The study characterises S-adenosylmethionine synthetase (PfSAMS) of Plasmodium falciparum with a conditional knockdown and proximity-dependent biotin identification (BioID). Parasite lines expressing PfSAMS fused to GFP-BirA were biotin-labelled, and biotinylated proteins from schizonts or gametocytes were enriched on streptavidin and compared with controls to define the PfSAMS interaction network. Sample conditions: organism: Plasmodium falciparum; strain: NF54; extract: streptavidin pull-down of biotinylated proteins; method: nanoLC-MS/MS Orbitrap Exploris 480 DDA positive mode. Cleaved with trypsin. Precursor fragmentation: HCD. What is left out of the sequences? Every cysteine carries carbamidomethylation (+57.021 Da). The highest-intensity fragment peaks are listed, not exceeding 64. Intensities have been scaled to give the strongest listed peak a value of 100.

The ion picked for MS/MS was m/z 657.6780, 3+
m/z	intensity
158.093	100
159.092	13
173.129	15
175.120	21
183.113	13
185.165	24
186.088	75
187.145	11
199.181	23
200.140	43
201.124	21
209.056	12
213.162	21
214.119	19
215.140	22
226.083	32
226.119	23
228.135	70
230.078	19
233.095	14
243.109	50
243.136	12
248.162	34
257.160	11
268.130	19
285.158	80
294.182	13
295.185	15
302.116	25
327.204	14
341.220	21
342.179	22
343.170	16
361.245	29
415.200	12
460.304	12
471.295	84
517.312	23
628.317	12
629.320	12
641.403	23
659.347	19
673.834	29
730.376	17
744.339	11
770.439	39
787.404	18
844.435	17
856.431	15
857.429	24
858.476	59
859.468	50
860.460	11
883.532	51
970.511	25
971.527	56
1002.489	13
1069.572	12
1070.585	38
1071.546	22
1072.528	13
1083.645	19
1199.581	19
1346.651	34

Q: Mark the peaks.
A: 248.162 [y2]; 361.245 [y3]; 460.304 [y4]; 1071.546 [y9]; 1199.581 [y10]; 1346.651 [y11]; 673.834 [y11^2]; 730.376 [y12^2]; 787.404 [y13^2]; 186.088 [b2]; 285.158 [b3]; 268.130 [b3-NH3]; 158.093 [a2]; 257.160 [a3]; 327.204 [int. VIN]; 341.220 [int. INI]

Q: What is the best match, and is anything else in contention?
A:
1. NAVINIFQNDHNMVLTK	99%
Likely also present: MTSILEAVPQVK, 2+, precursor 658.37. Ions: 233.095 [b2]; 471.295 [y4]; 641.403 [y6]; 883.532 [y8]; 1083.645 [y10]